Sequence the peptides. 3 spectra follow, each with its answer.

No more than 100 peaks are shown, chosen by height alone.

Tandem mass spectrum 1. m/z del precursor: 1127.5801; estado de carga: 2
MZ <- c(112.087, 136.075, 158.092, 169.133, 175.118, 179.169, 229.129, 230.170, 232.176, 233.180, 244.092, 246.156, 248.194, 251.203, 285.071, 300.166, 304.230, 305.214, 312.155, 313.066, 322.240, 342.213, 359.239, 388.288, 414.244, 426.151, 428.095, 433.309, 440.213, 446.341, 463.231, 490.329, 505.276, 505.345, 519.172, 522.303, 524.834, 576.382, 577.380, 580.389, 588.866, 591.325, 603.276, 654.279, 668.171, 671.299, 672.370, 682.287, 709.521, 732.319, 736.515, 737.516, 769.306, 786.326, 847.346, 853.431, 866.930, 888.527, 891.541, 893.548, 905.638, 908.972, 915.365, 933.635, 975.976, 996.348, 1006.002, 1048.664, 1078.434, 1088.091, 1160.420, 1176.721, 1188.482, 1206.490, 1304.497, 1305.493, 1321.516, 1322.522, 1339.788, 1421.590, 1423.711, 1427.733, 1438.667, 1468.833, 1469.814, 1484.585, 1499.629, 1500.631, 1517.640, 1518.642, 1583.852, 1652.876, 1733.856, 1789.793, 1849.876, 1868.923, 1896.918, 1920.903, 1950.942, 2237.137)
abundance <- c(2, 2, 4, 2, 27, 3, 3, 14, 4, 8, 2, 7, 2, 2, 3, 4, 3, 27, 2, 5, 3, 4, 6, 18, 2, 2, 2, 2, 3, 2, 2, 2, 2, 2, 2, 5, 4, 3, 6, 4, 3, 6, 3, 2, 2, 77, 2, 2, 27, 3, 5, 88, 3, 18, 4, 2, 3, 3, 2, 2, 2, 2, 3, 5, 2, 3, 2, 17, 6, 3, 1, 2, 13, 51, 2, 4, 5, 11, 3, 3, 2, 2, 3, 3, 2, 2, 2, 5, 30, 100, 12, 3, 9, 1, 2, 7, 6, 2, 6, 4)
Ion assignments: {"175.118": "y1", "246.156": "y2", "359.239": "y3", "522.303": "y4", "671.299": "y5", "786.326": "y6", "915.365": "y7", "1078.434": "y8", "1206.490": "y9", "1321.516": "y10", "1517.640": "y12", "737.516": "b1", "933.635": "b3", "1048.664": "b4", "1176.721": "b5", "1339.788": "b6", "1468.833": "b7", "1583.852": "b8", "866.930": "b9^2", "158.092": "y1-17", "229.129": "y2-17", "342.213": "y3-17", "505.276": "y4-17", "654.279": "y5-17", "769.306": "y6-17", "1188.482": "y9-18", "1304.497": "y10-17", "1499.629": "y12-18", "709.521": "a1", "905.638": "a3", "244.092": "int. DQ", "285.071": "int. C[+45.9877]Y-28", "312.155": "int. PVD", "313.066": "int. C[+45.9877]Y", "426.151": "int. C[+45.9877]YL", "428.095": "int. DC[+45.9877]Y", "440.213": "int. PVDQ", "603.276": "int. PVDQY", "732.319": "int. PVDQYE", "112.087": "R-17 immonium", "136.075": "Y immonium", "305.214": "cleaved tag"}
Sequences that fit:
* [+304.2071]-K[+304.2071]PVDQYEDC[+45.9877]YLAR | strong
Protein match: Serotransferrin (Tf, Q921I1)
Protein positions: 252-264

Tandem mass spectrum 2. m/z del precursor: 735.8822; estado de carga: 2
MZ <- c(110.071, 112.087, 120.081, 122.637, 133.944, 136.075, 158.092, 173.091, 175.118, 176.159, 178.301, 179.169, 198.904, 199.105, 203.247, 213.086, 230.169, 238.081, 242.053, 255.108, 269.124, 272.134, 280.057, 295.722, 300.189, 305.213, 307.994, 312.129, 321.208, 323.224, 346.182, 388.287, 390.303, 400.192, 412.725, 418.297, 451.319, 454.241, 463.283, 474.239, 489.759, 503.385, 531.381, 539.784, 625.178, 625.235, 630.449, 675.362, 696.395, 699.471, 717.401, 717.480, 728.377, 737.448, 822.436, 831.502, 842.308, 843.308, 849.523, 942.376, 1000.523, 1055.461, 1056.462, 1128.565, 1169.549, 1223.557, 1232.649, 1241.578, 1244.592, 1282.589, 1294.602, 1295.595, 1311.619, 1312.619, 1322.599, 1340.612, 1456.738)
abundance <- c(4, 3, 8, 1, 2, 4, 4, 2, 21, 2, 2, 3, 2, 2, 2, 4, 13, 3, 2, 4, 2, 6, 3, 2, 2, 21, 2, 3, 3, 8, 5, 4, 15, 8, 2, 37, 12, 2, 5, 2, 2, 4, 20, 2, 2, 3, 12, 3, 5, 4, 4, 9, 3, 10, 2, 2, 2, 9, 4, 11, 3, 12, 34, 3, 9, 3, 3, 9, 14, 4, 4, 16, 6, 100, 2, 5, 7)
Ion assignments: {"175.118": "y1", "346.182": "y3", "474.239": "y4", "418.297": "b1", "531.381": "b2", "630.449": "b3", "717.480": "b4", "158.092": "y1-17", "272.134": "y2-17", "699.471": "b4-18", "390.303": "a1", "503.385": "a2", "300.189": "int. LVS", "112.087": "R-17 immonium", "305.213": "cleaved tag"}
Sequences that fit:
* [+304.2071]-LLVSMC[+45.9877]QGNR | strong
Protein match: Annexin A7 (Anxa7, Q07076)
Protein positions: 297-306

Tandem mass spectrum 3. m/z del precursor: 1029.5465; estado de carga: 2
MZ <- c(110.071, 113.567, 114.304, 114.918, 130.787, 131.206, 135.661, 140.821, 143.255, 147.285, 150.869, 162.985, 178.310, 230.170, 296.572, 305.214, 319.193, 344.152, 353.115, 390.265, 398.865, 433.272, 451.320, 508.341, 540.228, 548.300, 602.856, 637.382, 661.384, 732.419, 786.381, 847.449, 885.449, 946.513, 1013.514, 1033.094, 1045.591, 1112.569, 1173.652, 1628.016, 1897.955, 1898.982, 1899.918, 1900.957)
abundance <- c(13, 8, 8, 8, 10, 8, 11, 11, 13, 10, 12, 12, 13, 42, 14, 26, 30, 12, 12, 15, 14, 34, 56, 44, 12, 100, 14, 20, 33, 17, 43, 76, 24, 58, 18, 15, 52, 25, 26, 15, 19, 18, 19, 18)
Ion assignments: {"451.320": "y1", "508.341": "y2", "637.382": "y3", "786.381": "y4", "885.449": "y5", "1013.514": "y6", "1112.569": "y7", "433.272": "b1", "548.300": "b2", "661.384": "b3", "732.419": "b4", "847.449": "b5", "946.513": "b6", "1045.591": "b7", "1173.652": "b8", "305.214": "cleaved tag"}
Sequences that fit:
* [+304.2071]-QDLADVVQVC[+45.9877]EGK[+304.2071] | strong
Protein match: Cytoplasmic dynein 1 heavy chain 1 (Dync1h1, Q9JHU4)
Protein positions: 4427-4439

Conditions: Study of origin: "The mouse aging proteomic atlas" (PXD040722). The origin of the sample is Mus musculus. Proteins were subjected to digestion with trypsin. Tandem mass spectra were obtained on Orbitrap Fusion Lumos.